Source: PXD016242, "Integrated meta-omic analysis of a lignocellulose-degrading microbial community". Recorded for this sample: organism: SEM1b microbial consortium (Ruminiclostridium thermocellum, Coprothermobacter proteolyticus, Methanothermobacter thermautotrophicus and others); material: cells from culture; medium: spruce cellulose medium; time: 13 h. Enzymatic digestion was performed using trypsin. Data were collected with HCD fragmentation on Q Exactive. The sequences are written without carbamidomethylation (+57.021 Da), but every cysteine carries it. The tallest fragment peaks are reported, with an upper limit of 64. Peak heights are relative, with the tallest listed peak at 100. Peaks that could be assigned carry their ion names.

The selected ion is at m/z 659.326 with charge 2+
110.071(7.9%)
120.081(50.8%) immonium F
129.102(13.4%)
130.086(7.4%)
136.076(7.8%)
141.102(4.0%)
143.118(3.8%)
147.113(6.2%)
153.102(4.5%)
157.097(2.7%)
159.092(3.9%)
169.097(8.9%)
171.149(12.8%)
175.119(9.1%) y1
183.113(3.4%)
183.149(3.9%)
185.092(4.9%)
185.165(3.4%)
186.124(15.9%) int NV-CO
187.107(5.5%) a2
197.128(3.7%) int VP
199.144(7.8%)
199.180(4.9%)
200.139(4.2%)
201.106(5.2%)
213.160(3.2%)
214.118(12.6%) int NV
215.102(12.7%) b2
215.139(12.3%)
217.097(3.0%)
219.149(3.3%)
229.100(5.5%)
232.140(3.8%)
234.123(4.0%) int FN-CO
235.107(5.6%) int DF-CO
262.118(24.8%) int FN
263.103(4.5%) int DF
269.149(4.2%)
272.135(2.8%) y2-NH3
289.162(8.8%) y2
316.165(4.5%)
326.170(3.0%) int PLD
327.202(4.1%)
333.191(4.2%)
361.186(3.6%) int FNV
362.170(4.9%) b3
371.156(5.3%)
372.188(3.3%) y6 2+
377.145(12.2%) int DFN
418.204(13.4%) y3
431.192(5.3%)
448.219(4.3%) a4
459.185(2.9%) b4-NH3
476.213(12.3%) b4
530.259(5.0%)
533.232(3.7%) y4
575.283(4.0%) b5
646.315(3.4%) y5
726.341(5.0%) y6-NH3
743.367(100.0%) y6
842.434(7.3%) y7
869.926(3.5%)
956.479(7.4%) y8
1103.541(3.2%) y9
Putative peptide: VDFNVPLDENR - 99%
Modifications: none; Elemental formula: C57H88N16O20; Theoretical neutral mass: 1316.6361 Da; Neutral mass: 1316.637 Da